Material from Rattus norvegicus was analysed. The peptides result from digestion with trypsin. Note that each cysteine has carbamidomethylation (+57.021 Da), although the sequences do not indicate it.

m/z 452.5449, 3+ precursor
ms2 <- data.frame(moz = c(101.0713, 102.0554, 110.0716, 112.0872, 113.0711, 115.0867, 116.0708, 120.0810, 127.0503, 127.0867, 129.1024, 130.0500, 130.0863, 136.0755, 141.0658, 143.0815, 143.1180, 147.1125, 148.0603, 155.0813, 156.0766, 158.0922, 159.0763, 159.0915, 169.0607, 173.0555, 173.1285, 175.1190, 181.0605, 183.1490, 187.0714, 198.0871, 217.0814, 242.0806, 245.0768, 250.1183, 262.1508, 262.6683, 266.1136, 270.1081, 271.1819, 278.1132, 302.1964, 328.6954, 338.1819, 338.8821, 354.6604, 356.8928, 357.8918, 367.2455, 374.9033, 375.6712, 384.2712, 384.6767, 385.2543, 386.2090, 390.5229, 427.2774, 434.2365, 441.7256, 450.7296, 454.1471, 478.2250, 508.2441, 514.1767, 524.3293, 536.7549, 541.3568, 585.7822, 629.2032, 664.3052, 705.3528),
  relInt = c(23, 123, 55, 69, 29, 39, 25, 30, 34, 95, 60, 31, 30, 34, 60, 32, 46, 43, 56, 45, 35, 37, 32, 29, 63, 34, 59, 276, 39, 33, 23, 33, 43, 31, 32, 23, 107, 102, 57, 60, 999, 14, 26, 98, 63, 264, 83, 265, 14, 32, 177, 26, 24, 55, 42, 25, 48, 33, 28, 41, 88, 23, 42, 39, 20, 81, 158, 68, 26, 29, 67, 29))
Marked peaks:
102.0554 a1
112.0872 imm R-17
127.0867 int(GP-28)
155.0813 int(GP)
158.0922 y1-17
159.0763 a2
169.0607 b2-18
173.0555 int(GD)
175.1190 y1
187.0714 b2
217.0814 int(DE-28)
245.0768 int(DE)
262.6683 y4-17^2
266.1136 b3-18
270.1081 int(PGD)
271.1819 y4^2
328.6954 y5^2
367.2455 int(PLR)
386.2090 y6^2
390.5229 y10^3
427.2774 y3-17
441.7256 y7-18^2
450.7296 y7^2
508.2441 y8^2
514.1767 int(PGDED)
524.3293 y4-17
536.7549 y9^2
541.3568 y4
629.2032 int(PGDEDD)
Possible sequences:
1) EGPGDEDDPLRR - confident
Elemental formula: C54H86N18O23
Precursor mass error: +1.1 ppm
Share of listed intensity explained: 55%